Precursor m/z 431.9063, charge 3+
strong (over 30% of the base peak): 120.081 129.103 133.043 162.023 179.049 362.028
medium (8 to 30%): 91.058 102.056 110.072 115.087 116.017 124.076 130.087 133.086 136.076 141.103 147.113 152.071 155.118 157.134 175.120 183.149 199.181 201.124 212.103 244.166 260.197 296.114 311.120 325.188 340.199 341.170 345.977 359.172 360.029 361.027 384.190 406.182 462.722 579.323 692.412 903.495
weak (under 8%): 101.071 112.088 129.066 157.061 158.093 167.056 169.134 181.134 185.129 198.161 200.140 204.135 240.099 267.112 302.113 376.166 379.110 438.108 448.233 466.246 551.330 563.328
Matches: {"KAHEILPNLVC[+57.0215]": "99%"}
Mods: carbamidomethylation on C11 | Molecular formula: C57H96N16O16S | Theoretical neutral mass: 1292.6911 Da | Backbone bonds with an ion: 6 of 10 | Measured neutral mass: 1292.697 Da | Specificity: one end was not made by the enzyme
Fragment ions:
102.056  immonium E
110.072  immonium H
133.043  immonium C(cam)
179.049  y1
200.140  b2
448.233  b4-H2O
466.246  b4
551.330  a5
579.323  b5
692.412  b6
903.495  b8

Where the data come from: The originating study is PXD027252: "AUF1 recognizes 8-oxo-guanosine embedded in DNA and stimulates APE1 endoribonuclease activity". Source species: Homo sapiens. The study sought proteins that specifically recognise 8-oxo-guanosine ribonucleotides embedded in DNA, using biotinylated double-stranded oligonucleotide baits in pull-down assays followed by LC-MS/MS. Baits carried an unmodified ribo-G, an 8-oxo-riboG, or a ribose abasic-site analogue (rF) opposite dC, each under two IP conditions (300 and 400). Proteins were cut into peptides with trypsin. Fragmentation was carried out by HCD, with Q Exactive as the instrument.